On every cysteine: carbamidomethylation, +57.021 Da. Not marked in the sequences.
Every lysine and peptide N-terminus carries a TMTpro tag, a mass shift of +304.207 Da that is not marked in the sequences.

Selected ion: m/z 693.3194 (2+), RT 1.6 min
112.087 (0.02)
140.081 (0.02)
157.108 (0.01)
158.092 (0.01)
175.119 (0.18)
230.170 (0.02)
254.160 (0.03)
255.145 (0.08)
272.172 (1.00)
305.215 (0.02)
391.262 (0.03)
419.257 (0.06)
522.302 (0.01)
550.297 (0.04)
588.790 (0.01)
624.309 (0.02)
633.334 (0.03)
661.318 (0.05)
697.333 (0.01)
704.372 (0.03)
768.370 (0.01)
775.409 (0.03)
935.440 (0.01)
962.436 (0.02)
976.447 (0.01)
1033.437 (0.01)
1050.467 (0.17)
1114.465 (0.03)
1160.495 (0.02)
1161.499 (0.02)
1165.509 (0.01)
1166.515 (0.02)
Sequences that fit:
1) NMM(ox)AACDPR, 95%
Chemical formula: C48[13C]7H93N15[15N]2O18S3
Monoisotopic mass: 1384.6222 Da
Share of listed intensity explained: 91%
Bonds covered: 6 of 8
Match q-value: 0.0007
Order not fixed by the main ion series: A5-D7
Matched peaks:
immonium R-NH3	112.087
y1-H2O	157.108
y1-NH3	158.092
y1	175.119
y2-H2O	254.160
y2-NH3	255.145
y2	272.172
whole tag	305.215
a1	391.262
b1	419.257
a2	522.302
b2	550.297
b3-CH4SO	633.334
parent-CH4SO++	661.318
b3	697.333
b4-CH4SO	704.372
b4	768.370
b5-CH4SO	775.409
b6-CH4SO	935.440
b7-CH4SO	1050.467
b7	1114.465

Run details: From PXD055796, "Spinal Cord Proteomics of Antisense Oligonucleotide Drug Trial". Sample from Homo sapiens. Experimental condition: run type: fraction series; material: spinal cord tissue; extract: high-pH reversed-phase peptide fraction; fraction: 54. Digestion of the proteins employed trypsin. Fragmentation was carried out by HCD, with Orbitrap Astral as the instrument.